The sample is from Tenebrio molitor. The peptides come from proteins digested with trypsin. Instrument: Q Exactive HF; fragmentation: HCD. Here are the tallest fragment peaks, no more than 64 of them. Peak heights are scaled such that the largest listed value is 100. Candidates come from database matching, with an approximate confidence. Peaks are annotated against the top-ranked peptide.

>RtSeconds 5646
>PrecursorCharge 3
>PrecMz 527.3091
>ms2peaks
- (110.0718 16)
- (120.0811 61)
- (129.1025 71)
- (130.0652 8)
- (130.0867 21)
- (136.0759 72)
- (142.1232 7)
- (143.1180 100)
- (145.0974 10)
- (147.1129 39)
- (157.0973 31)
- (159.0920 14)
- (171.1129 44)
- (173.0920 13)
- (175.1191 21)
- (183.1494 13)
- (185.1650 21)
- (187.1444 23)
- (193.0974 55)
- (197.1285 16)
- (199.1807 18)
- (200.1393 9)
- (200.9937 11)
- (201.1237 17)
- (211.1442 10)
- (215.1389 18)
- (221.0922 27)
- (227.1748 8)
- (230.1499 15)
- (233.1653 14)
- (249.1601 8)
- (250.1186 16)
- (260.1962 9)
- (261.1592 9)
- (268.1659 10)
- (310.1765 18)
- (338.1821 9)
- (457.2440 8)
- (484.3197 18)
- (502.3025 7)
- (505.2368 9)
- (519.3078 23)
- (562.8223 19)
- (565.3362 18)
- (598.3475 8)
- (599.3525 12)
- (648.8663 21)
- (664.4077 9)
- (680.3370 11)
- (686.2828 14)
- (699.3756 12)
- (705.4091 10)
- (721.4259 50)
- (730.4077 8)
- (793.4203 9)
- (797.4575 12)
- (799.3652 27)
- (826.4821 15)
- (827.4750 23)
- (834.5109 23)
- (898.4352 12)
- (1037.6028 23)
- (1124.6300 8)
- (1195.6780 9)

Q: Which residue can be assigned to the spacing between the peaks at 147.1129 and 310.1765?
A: Gap 163.0636: tyrosine (Y), residue mass 163.0633.

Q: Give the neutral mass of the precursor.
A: 1578.905 Da = 3 × (m/z − 1.00728).

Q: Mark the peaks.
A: y1 +K (147.11), y2 +Y (310.18), y3 +F (457.24), y5 +IE (699.38), y6 +K (827.48), y8 +PI (1037.60), y8²⁺ (519.31), y9 +S (1124.63), y9²⁺ (562.82), y10 +A (1195.68), y10²⁺ (598.35), y11²⁺ +T (648.87), y12²⁺ +I (705.41), b2 +AV (171.11), y1-H2O (129.10), y1-NH3 (130.09), a2 (143.12), imm(F) (120.08), imm(Y) (136.08)

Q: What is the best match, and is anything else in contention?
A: AVITASPIKIEFYK (confident, 99%)
Likely interfering peptide: GYLGVGTFLK (2+), giving b2 (221.09), y2 (260.20), y5 (565.34), y6 (664.41), y7 (721.43), y8 (834.51)